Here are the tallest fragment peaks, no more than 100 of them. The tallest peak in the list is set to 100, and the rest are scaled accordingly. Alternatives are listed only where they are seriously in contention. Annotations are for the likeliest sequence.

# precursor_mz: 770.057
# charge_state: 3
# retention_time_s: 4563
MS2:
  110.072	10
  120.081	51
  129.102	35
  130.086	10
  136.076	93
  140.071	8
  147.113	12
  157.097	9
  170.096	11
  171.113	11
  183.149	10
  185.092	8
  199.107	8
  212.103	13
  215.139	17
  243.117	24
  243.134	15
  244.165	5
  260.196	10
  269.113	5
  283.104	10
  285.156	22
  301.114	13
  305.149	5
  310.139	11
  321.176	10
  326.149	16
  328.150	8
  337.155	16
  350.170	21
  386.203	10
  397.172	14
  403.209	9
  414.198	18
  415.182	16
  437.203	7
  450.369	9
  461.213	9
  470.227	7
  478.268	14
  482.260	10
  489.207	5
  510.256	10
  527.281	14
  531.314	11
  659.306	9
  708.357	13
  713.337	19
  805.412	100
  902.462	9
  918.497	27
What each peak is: 147.11 -> y1; 260.20 -> y2; 478.27 -> y4; 708.36 -> y6; 805.41 -> y7; 403.21 -> y7++; 918.50 -> y8; 243.13 -> b2; 414.20 -> b4; 527.28 -> b5; 902.46 -> b8; 129.10 -> y1-H2O; 130.09 -> y1-NH3; 397.17 -> b4-NH3; 510.26 -> b5-NH3; 215.14 -> a2; 386.20 -> a4; 171.11 -> internal PT-CO; 199.11 -> internal PT; 212.10 -> internal PN; 283.10 -> internal EGN-H2O; 285.16 -> internal GNL; 301.11 -> internal EGN; 310.14 -> internal PTE-H2O; 328.15 -> internal PTE; 415.18 -> internal PTES; 489.21 -> internal PNNY; 659.31 -> internal PTESML; 120.08 -> F immonium; 136.08 -> Y immonium
Putative IDs:
- IEGNLIFDPNNYLPTESMLK, 99%
Chemical formula: C104H162N24O33S | Calculated monoisotopic mass: 2307.1457 Da | Share of listed intensity explained: 72% | Cleavages seen: 10 of 19 | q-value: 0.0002 | Protein match: Apolipoprotein B (APOB, A0A3Q2HRX3) | Protein's organism: Equus caballus | Precursor neutral mass: 2307.149 Da

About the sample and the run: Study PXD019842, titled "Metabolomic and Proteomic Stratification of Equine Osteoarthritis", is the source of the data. Source species: Equus caballus. Sample conditions: material: synovial fluid; extract: ProteoMiner depleted. Proteolysis: trypsin. What were the spectra measured on? Q Exactive.